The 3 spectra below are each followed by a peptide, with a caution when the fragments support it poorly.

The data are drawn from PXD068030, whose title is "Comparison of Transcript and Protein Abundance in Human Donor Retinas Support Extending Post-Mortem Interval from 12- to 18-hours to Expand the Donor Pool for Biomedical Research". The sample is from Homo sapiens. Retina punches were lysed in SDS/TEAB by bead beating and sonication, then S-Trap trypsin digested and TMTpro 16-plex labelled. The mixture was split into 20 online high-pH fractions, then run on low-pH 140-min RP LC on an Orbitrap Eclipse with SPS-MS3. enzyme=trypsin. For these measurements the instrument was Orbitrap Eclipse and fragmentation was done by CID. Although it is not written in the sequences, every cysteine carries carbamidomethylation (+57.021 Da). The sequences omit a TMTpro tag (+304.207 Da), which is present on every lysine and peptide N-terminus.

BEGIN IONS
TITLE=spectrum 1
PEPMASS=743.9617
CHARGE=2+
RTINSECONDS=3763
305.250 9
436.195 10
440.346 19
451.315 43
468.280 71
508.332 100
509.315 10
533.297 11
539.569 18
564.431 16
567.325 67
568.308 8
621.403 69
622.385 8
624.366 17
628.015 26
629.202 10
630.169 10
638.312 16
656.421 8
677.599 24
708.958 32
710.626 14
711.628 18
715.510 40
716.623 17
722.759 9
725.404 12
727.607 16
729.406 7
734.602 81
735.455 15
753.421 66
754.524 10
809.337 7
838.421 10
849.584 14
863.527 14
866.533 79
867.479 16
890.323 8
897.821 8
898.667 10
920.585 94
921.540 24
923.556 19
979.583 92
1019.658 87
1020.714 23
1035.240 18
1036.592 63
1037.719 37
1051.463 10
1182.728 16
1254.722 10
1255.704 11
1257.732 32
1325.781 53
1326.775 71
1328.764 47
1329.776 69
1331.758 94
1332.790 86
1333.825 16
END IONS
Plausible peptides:
* YVGEIIGK | firm
Chemical formula: C57[13C]14H117N11[15N]4O18
Bonds covered: 7 of 7
Protein match: ATP synthase F(0) complex subunit g, mitochondrial (ATP5MG, O75964)
Observed mass: 1485.909 Da
Order not fixed by the main ion series: none
Peaks accounted for:
* 451.315 = y1
* 508.332 = y2
* 621.403 = y3
* 863.527 = y5
* 920.585 = y6
* 1019.658 = y7
* 468.280 = b1
* 567.325 = b2
* 624.366 = b3
* 753.421 = b4
* 979.583 = b6
* 1036.592 = b7
* 725.404 = a4
* 735.455 = precursor-NH3++

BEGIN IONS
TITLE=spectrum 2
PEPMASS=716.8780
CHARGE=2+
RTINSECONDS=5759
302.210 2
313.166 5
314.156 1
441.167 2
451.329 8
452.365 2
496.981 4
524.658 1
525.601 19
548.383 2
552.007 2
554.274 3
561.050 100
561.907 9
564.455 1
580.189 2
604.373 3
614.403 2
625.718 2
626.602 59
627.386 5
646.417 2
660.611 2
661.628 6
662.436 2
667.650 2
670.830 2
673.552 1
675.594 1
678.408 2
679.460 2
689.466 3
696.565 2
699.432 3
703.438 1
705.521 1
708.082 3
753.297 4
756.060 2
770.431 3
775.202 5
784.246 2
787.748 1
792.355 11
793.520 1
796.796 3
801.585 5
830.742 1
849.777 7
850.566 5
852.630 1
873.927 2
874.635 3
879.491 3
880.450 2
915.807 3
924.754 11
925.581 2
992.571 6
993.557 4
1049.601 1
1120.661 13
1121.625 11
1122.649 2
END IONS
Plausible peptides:
* IADQFLGAMY | good
Chemical formula: C60[13C]7H102N12[15N]2O18S
Bonds covered: 5 of 9
Protein match: Lysine-specific histone demethylase 1A (KDM1A, O60341)
Observed mass: 1431.741 Da
Order not fixed by the main ion series: I1-D3, Q4-F5, M9-Y10
Peaks accounted for:
* 441.167 = y4
* 554.274 = y5
* 604.373 = b3
* 879.491 = b5
* 992.571 = b6
* 1049.601 = b7
* 1120.661 = b8

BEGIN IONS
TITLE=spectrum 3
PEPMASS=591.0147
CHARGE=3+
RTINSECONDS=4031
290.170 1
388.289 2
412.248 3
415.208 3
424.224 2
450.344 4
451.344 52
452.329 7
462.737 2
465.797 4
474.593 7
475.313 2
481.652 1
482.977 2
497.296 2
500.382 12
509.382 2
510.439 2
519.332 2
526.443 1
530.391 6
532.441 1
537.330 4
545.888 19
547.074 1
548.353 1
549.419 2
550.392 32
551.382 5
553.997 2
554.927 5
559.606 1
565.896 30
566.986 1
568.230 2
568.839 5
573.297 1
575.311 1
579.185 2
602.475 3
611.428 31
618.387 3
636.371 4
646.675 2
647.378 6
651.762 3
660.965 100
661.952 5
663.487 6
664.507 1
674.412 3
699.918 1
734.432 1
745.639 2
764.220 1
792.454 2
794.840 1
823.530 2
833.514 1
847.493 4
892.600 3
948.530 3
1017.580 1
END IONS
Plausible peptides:
* N(deam)QVSLTCLVK | fair
* NQ(deam)VSLTCLVK | speculative
Observed mass: 1770.022 Da
Peaks accounted for (best match):
* 550.392 = y2
* 663.487 = y3
* 823.530 = y4
* 412.248 = y4++
* 519.332 = y6++
* 647.378 = b3
* 734.432 = b4
* 847.493 = b5
* 948.530 = b6